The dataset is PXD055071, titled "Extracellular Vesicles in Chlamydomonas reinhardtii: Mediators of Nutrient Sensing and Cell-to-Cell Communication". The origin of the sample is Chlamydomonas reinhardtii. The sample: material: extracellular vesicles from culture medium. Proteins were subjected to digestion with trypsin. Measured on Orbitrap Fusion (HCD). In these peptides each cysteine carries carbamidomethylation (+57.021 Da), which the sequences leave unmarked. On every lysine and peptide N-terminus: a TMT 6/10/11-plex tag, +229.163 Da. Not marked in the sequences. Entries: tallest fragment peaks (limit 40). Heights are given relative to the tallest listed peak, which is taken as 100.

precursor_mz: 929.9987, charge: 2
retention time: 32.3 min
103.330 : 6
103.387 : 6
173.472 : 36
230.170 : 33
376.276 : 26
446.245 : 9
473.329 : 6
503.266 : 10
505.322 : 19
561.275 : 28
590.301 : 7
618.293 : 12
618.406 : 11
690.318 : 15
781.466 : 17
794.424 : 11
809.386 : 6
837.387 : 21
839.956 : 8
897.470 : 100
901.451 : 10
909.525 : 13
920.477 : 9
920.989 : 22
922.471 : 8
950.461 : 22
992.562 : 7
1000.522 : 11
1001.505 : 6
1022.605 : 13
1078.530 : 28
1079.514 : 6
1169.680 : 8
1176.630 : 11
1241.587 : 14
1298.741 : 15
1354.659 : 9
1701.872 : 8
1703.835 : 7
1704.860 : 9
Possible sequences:
  SEDEFLQYIEK	0.99
PTMs: only the fixed ones; Chemical formula: C79[13C]8H133N15[15N]2O27; Calculated mass: 1857.9766 Da; Backbone bonds with an ion: 9 of 10; Measured neutral mass: 1857.983 Da; Order not shown by the fragments: S1-E2
Matched peaks: 230.17 cleaved tag | 1078.53 b7 | 561.28 b3 | 376.28 y1 | 920.99 p-H2O++ | 950.46 b6 | 837.39 b5 | 505.32 y2 | 781.47 y4 | 1298.74 y8 | 690.32 b4 | 1241.59 b8 | 909.53 y5 | 1022.61 y6 | 618.41 y3 | 1354.66 b9 | 446.25 b2 | 922.47 a6 | 1169.68 y7 | 809.39 a5